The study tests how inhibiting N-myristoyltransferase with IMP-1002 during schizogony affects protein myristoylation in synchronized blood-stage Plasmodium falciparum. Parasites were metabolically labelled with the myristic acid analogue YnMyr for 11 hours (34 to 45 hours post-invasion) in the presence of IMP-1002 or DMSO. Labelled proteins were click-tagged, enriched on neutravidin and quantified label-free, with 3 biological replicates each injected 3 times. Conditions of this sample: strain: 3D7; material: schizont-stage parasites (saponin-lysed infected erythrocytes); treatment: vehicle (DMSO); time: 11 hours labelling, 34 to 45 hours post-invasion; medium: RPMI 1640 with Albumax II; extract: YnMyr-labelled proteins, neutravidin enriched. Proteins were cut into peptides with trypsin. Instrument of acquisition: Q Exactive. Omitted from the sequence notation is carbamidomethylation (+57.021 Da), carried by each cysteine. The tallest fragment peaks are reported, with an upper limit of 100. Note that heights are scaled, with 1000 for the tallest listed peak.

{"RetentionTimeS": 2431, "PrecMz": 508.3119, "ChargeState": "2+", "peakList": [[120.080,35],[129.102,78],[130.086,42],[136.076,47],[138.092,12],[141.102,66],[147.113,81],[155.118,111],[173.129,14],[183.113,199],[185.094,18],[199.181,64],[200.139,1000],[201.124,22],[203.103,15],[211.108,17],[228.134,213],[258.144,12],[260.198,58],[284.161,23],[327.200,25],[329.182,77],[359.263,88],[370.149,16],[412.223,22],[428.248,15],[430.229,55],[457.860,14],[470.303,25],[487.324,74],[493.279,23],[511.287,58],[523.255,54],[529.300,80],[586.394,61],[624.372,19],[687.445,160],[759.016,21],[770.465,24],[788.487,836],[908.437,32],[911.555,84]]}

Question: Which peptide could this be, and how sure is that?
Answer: {"NITTVQVLK": "near certain"}

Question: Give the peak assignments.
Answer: {"129.10": "y1-H2O", "130.09": "y1-NH3", "147.11": "y1", "173.13": "int(TV-CO)", "183.11": "int(TV-H2O)", "185.09": "int(TT-H2O)", "200.14": "a2", "201.12": "int(TV)", "203.10": "int(TT)", "211.11": "b2-NH3", "228.13": "b2", "260.20": "y2", "327.20": "int(VQV)", "329.18": "b3", "359.26": "y3", "412.22": "b4-H2O", "428.25": "int(TVQV)", "430.23": "b4", "470.30": "y4-NH3", "487.32": "y4", "511.29": "b5-H2O", "529.30": "b5", "586.39": "y5", "687.45": "y6", "788.49": "y7"}

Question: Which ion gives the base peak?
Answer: The peak at m/z 200.139 comes from a2, that is, the first 2 residues (NI), charge 1+, minus CO.

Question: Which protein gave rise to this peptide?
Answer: Uncharacterized protein (PF3D7_1113800, Q8IIM4), residues 432 to 440.